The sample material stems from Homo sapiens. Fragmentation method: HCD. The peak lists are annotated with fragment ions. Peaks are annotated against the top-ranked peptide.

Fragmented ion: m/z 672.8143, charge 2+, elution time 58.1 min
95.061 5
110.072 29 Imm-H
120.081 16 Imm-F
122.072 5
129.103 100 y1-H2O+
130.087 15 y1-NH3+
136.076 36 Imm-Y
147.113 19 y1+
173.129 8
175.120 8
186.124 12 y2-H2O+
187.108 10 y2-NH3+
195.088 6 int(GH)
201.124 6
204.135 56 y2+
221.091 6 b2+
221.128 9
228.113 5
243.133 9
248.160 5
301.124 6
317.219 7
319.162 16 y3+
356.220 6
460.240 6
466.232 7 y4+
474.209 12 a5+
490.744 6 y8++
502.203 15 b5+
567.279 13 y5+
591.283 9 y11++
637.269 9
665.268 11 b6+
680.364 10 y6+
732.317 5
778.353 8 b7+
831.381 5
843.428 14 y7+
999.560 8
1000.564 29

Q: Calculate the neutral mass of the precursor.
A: Using (m/z − 1.00728) × 2, the mass is 1343.614 Da.

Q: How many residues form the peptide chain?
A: Number of residues: 12.

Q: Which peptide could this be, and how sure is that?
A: YGSGHYITFDGK 0.99

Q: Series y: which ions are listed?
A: y1, y2, y3, y4, y5, y6, y7, y8 and y11.

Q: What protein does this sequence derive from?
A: Mucin-2 (MUC2, Q02817), residues 863 to 874.